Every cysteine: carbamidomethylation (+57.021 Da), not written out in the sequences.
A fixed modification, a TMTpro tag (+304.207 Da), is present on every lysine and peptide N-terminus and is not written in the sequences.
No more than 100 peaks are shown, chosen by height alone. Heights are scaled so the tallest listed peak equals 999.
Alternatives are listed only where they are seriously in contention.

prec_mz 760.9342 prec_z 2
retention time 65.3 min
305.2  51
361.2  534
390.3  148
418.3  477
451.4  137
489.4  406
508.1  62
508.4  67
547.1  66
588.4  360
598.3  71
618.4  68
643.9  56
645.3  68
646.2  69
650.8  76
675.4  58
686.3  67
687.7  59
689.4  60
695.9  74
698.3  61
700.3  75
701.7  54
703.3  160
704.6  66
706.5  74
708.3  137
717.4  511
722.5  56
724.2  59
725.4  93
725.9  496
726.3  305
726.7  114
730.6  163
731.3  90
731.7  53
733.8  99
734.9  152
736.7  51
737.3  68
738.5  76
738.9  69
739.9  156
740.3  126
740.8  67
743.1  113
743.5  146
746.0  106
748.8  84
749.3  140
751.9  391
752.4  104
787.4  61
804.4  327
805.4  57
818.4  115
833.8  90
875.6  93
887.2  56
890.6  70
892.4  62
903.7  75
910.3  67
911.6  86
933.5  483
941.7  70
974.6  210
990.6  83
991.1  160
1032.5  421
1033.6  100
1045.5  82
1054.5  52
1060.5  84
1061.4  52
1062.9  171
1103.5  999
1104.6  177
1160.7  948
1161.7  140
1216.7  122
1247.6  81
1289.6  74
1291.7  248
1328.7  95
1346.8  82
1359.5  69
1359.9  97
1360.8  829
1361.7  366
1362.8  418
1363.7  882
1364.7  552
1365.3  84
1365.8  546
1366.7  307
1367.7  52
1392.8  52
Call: LAVETGVADSVR
Match confidence: very strong
Alternatives: -
PTMs: only the fixed ones | Share of listed intensity explained: 42% | Backbone bonds with an ion: 11 of 11 | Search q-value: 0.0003 | Taxon: Streptomyces formicae | Measured neutral mass: 1519.854 Da | Stretches of unproven order: none
Identified fragments:
361.2,y3
390.3,a1
418.3,b1
489.4,b2
588.4,b3
686.3,y7-NH3
689.4,a4
703.3,y7
717.4,b4
751.9,precursor-H2O(2+)
787.4,y8-NH3
804.4,y8
805.4,y8 iso1
818.4,b5
875.6,b6
933.5,y9
974.6,b7
1032.5,y10
1033.6,y10 iso1
1045.5,b8
1103.5,y11
1104.6,y11 iso1
1160.7,b9
1161.7,b9 iso1
1247.6,b10
1328.7,b11-H2O
1346.8,b11

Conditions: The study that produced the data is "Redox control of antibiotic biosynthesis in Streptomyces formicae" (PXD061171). organism=Streptomyces formicae. Sample details: material: whole-cell biomass; medium: SFM agar; time: 5 days growth. The peptides result from digestion with trypsin. Instrument = Orbitrap Eclipse; fragmentation = CID. Fragments were measured at unit resolution, so match them within 0.5 m/z.